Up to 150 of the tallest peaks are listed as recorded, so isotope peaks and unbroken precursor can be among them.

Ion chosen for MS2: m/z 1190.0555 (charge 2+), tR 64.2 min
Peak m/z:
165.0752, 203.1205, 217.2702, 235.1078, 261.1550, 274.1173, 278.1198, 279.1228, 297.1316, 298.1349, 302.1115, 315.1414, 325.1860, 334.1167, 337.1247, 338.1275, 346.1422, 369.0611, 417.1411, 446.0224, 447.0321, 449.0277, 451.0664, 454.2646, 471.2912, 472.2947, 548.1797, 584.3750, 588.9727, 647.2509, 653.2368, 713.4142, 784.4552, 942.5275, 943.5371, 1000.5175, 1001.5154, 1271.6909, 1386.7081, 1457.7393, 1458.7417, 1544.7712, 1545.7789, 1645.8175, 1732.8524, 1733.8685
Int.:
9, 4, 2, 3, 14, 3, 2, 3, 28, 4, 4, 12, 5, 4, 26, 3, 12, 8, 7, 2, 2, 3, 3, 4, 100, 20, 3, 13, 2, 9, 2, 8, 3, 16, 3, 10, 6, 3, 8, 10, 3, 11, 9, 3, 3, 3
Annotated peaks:
  261.16 y2+
  471.29 y4+
  584.38 y5+
  713.41 y6+
  784.46 y7+
  942.53 y9+
  1271.69 y12+
  1386.71 y13+
  1457.74 y14+
  1544.77 y15+
  1645.82 y16+
  1732.85 y17+
  346.14 b3+
  647.25 b5+
  454.26 y4-NH3+
  203.12 a2+
  274.12 int. DW-CO
  302.11 int. DW
  325.19 int. PLN
  417.14 int. DWD
  548.18 int. MDWD
  472.29 y4+ isotope
  943.54 y9+ isotope
  1458.74 y14+ isotope
  1545.78 y15+ isotope
  1733.87 y17+ isotope
Putative IDs: {"VMDWDSTSADDTIGTAEIPLNK": "near certain"}
Calculated mass: 2378.0948 Da
Precursor error: +0.7 ppm
Backbone bonds with an ion: 13 of 21
Taxon: Saccharomyces cerevisiae

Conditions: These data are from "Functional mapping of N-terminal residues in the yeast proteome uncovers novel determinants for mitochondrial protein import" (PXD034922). This sample is of Saccharomyces cerevisiae origin. Conditions of this sample: strain: BY4741; material: cells; genotype: ARD1-protein A tagged; treatment: bait Ard1p (NatA); extract: IgG affinity purification of translating ribosomes (sel-TRAP). The proteins were cleaved with trypsin. Mass spectrometer Q Exactive, fragmentation HCD.